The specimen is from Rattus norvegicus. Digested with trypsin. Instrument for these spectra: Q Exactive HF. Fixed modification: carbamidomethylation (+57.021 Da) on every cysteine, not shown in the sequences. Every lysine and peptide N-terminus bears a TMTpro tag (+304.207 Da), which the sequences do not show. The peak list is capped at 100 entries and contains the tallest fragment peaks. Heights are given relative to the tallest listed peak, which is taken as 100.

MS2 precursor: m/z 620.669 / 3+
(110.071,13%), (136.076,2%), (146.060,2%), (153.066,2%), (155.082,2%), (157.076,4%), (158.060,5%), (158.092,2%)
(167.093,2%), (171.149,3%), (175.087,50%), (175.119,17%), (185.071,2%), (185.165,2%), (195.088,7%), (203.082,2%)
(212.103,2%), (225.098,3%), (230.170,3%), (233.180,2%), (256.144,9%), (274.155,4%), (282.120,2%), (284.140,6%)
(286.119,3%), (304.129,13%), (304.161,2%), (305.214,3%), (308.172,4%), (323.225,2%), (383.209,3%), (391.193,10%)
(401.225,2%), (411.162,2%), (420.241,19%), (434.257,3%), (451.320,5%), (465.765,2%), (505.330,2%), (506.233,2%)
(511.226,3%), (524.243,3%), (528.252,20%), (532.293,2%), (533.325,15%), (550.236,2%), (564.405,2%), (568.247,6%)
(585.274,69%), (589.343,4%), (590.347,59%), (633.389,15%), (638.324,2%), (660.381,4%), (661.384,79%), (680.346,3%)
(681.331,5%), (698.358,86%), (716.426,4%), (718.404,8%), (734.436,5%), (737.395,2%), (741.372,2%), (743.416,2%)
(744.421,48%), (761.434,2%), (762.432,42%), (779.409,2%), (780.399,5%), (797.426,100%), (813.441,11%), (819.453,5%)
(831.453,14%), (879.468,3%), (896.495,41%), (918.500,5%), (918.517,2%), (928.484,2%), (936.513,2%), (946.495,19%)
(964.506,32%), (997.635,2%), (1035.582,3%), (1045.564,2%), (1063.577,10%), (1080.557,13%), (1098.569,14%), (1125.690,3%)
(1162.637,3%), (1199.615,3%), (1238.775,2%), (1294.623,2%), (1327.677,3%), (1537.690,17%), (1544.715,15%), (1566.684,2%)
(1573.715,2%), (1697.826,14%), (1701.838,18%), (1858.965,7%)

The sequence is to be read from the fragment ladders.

The precursor ion (m/z 620.669, charge 3+) has a neutral mass of 1858.985 Da.

y ions read from the C-terminal end; the starting point is water plus a proton (19.018):
y1 175.119: +156.101 = R
y2 304.161: +129.042 = E
y3 391.193: +87.032 = S
y4 528.252: +137.059 = H
y5 585.274: +57.022 = G
y6 698.358: +113.084 = L/I
y7 797.426: +99.068 = V
y8 896.495: +99.069 = V
y(n) 1098.569: +202.074 = a gap that fits A + M, or D + S (order open)
y(n) 1199.615: +101.046 = T
y(n) 1327.677: +128.062 = a gap that fits Q, or A + G (order open)
Spacing between the final y ion and MH+: 532.32 = a gap that fits D + L/I, or E + V, or M + P, after taking off the terminal +304.21 (order open)

b series, read from the N-terminus, beginning at a proton (1.007):
b1 420.241: +419.234 = D with the terminal +304.21
b2 533.325: +113.084 = L/I
b3 590.347: +57.022 = G
b4 661.384: +71.037 = A
b5 762.432: +101.048 = T
b(n) 964.506: +202.074 = a gap that fits A + M, or D + S (order open)
b(n) 1063.577: +99.071 = V
b(n) 1162.637: +99.060 = V

The steps fix DLGAT<202.074>VVLGHSER, where a mass stands for residues that they leave open. Leu and Ile weigh the same, so both are written L.

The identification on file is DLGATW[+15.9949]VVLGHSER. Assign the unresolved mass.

Gap 202.074 -> W[+15.9949] (202.074)
The whole peptide comes to 1858.986 Da, against 1858.985 measured.

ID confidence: 90%
Annotation:
110.071 → imm(H)
158.092 → y1-NH3
167.093 → int(GH-CO)
175.119 → y1
195.088 → int(GH)
225.098 → int(HS)
282.120 → int(GHS)
286.119 → int(TW[+15.9949]-H2O)
304.129 → int(TW[+15.9949])
304.161 → y2
305.214 → tag ion
308.172 → int(LGH)
391.193 → y3
411.162 → int(GHSE)
420.241 → b1
505.330 → a2
511.226 → y4-NH3
528.252 → y4
533.325 → b2
568.247 → y5-NH3
585.274 → y5
590.347 → b3
633.389 → a4
661.384 → b4
680.346 → y6-H2O
681.331 → y6-NH3
698.358 → y6
734.436 → a5
744.421 → b5-H2O
762.432 → b5
779.409 → y7-H2O
780.399 → y7-NH3
797.426 → y7
879.468 → y8-NH3
896.495 → y8
936.513 → a6
946.495 → b6-H2O
964.506 → b6
1035.582 → a7
1045.564 → b7-H2O
1063.577 → b7
1080.557 → y9-H2O
1098.569 → y9
1162.637 → b8
1199.615 → y10
1327.677 → y12